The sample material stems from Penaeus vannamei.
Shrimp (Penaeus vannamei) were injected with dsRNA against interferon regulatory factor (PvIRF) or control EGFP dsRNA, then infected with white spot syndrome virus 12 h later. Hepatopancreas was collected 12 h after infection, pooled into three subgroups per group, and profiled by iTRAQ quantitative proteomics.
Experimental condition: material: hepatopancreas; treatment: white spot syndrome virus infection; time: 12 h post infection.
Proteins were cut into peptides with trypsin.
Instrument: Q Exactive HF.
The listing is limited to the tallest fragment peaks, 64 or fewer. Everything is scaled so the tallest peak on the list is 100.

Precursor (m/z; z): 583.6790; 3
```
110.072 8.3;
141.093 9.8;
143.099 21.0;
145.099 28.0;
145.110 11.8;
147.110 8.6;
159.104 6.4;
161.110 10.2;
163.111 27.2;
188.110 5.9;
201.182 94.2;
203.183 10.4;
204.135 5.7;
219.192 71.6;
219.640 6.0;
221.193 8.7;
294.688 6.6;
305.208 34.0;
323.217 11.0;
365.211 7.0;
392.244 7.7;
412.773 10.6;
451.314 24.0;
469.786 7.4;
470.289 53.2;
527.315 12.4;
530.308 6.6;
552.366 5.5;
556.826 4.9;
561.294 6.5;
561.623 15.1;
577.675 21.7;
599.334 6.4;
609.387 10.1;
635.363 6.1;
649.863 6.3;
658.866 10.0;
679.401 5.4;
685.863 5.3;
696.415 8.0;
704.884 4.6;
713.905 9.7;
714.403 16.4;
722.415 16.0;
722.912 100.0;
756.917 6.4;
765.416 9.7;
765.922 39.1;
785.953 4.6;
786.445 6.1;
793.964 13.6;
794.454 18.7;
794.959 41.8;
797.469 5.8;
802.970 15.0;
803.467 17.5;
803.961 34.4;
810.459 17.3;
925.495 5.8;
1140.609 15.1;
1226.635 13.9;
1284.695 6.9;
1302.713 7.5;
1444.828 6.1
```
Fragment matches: 392.244 b1, 412.773 b2²⁺, 451.314 y1, 470.289 b3²⁺, 527.315 b4²⁺, 552.366 y2, 577.675 prec-H2O³⁺, 599.334 b6²⁺, 609.387 y3, 649.863 b7²⁺, 679.401 y7²⁺, 696.415 y4, 810.459 y5, 925.495 y6
Top candidate: (itraq8)-SK(itraq8)DNSGTK(itraq8), very strong
Modifications: an iTRAQ 8-plex tag on the N-terminus, an iTRAQ 8-plex tag on K2 and an iTRAQ 8-plex tag on K8; Elemental formula: C53[13C]21H129N20[15N]3O24; Error: -2.6 ppm; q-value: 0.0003; Organism: Penaeus vannamei; Measured neutral mass: 1748.015 Da; Residues the ladder does not order: none